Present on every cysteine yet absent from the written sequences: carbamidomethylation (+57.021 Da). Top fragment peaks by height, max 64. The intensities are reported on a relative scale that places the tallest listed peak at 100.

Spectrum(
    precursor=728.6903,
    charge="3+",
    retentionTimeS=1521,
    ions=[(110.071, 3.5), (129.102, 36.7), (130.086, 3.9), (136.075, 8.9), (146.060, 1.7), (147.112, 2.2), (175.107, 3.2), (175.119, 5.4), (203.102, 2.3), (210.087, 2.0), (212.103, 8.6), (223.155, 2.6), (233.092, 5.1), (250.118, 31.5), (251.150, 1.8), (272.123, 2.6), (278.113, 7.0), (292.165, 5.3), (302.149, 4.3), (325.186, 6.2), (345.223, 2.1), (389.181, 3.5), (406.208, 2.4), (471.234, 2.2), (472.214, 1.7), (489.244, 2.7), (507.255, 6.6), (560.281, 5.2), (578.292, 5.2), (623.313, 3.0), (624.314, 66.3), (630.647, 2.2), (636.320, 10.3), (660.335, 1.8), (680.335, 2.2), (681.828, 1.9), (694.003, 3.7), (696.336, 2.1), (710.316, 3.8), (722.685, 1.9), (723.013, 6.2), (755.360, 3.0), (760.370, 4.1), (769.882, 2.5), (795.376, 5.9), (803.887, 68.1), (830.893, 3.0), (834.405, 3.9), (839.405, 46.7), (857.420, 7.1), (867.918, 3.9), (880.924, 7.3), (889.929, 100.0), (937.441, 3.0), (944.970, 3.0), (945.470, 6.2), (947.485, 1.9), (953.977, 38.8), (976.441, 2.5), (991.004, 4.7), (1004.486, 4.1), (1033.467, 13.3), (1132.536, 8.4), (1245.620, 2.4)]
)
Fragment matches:
| m/z | ion |
|---|---|
| 175.119 | y1 +R |
| 760.370 | y6 |
| 857.420 | y7 +P |
| 1004.486 | y8 +F |
| 624.314 | y10^2 +SR |
| 681.828 | y11^2 +D |
| 755.360 | y12^2 +F |
| 803.887 | y13^2 +P |
| 839.405 | y14^2 +A |
| 889.929 | y15^2 +T |
| 953.977 | y16^2 +K |
| 636.320 | y16^3 |
| 278.113 | b2 +NY |
| 406.208 | b3 +K |
| 507.255 | b4 +T |
| 578.292 | b5 +A |
| 937.441 | b8 +PFD |
| 795.376 | y13-NH3^2 |
| 830.893 | y14-NH3^2 |
| 880.924 | y15-H2O^2 |
| 944.970 | y16-H2O^2 |
| 945.470 | y16-NH3^2 |
| 389.181 | b3-NH3 |
| 489.244 | b4-H2O |
| 560.281 | b5-H2O |
| 250.118 | a2 |
| 722.685 | prec-H2O^3 |
| 723.013 | prec-NH3^3 |
| 212.103 | int. PN |
| 292.165 | int. YK |
| 472.214 | int. QNQT |
| 136.075 | immonium Y |
Best match: NYKTAPFDSRFPNQNQTR [99%]
Molecular formula: C95H142N30O30 | From protein: Cytochrome c oxidase subunit 6B1 (COX6B1, P14854)

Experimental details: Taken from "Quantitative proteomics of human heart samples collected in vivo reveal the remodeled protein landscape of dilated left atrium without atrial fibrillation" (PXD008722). Species of origin: Homo sapiens. Experimental condition: material: right atrium biopsy; clinical group: mitral valve regurgitation; fraction: 9. The peptides come from proteins digested with trypsin. Spectra were recorded on Q Exactive using HCD fragmentation.